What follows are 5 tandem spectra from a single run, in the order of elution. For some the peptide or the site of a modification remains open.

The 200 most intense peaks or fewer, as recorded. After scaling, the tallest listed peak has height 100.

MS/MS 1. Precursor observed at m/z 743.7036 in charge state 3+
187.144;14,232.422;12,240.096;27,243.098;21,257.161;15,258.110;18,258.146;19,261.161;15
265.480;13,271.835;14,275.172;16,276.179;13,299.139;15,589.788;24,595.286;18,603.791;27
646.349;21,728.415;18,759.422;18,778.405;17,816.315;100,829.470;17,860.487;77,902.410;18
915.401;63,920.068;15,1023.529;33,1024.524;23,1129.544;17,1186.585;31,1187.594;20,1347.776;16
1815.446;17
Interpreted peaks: y2 = 275.172, y5 = 646.349, y6 = 759.422, y7 = 860.487, y8 = 1023.529, y9 = 1186.585, b2 = 243.098, b8 = 915.401, b10++ = 603.791, y2-H2O = 257.161, y2-NH3 = 258.146, int(EQ-H2O) = 240.096, int(EQ) = 258.110, y8 M+1 = 1024.524, y9 M+1 = 1187.594
Match: (+42.01)-AEQSDKDVKYYTLEEIQK (confidence 90%)

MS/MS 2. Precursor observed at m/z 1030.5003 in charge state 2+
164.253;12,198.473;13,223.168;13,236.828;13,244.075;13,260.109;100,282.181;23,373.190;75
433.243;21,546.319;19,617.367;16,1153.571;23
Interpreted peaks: y4 = 433.243, y5 = 546.319, y6 = 617.367, y12 = 1153.571, b2 = 260.109, b3 = 373.190
Match: VC(+57.02)LIGC(+57.02)GFTSGYGAAINTAK (confidence 90%)

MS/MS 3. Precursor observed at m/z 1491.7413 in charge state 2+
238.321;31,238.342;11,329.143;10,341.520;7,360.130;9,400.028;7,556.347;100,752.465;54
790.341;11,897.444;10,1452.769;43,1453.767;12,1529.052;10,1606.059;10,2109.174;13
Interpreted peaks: y5 = 556.347, y7 = 752.465, y13 = 1452.769, b7 = 790.341, y13 M+1 = 1453.767
Match: STC(+57.02)AQLENPSVETLPEPTFEPVPIQAK (confidence 60%)

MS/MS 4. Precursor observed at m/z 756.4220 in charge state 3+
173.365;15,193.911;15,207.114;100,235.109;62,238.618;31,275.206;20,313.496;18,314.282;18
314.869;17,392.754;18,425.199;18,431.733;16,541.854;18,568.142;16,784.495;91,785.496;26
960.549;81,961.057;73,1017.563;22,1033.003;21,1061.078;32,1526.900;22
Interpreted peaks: y2 = 275.206, y7 = 784.495, y7++ = 392.754, y17++ = 960.549, b2 = 235.109, b19++ = 1061.078, a2 = 207.114, y7 M+1 = 785.496, y17++ M+1 = 961.057
Match: FSISTDYSLKEVLPELGIKK (confidence 90%)

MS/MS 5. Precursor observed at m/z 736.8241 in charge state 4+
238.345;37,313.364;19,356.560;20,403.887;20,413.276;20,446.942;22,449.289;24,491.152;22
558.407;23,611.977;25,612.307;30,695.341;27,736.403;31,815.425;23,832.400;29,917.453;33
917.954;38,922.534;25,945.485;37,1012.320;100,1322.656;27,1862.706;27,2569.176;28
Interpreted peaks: y5 = 695.341, y6 = 832.400, y7 = 945.485, y10 = 1322.656, y15++ = 917.453, y15+++ = 611.977, b7 = 1012.320, y15+++ M+1 = 612.307, y15++ M+1 = 917.954
Match: C(+57.02)RMEC(+57.02)C(+57.02)DVPAETLYDVLHDIEYR (confidence 90%)

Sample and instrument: Sample: Rattus norvegicus. The sample: treatment: vehicle (DMSO); dose: 0 µM (1% DMSO); time: 24 h. The digestion used trypsin. The mass spectrometer used for acquisition was Q Exactive.